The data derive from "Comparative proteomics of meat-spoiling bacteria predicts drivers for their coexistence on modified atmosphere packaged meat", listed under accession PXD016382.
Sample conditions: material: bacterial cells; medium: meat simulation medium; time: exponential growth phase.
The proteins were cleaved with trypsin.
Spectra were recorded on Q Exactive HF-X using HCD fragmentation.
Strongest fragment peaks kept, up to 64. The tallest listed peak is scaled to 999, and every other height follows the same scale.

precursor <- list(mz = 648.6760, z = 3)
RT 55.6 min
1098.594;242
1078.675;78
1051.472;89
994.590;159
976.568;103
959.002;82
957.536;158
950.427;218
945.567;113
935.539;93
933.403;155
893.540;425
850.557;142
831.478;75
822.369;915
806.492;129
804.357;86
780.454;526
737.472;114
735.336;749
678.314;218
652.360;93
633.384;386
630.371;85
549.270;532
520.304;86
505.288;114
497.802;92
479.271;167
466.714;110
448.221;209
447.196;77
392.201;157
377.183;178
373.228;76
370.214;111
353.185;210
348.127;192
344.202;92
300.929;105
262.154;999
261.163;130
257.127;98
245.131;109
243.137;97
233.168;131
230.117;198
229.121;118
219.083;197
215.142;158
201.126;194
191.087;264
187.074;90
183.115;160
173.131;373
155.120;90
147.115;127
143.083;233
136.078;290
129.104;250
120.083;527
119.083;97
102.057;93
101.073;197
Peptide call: KPFFIFLTQSGETADSR
Conf.: high, 99%
Calculated mass: 1942.9789 Da; Bonds covered: 13 of 16; Order taken from the database: K1-F3, S16-R17
Ions assigned: 101.073 imm(Q); 102.057 imm(E); 120.083 imm(F); 187.074 internal GE; 215.142 internal LT; 230.117 internal TQ; 233.168 internal FI-CO; 245.131 internal PF; 261.163 internal FI; 262.154 y2; 373.228 b3; 377.183 y3; 392.201 internal PFF; 448.221 y4; 466.714 y9-H2O(2+); 497.802 b8(2+); 505.288 internal PFFI; 520.304 b4; 549.270 y5; 633.384 b5; 652.360 internal PFFIF; 678.314 y6; 735.336 y7; 780.454 b6; 804.357 y8-H2O; 822.369 y8; 893.540 b7; 933.403 y9-NH3; 950.427 y9; 994.590 b8; 1051.472 y10
Looks chimeric with: SMEVILNHLLK, 2+, precursor 648.88. Ions: 147.115 y1; 219.083 b2; 348.127 b3; 447.196 b4; 737.472 y6; 850.557 y7; 1078.675 y9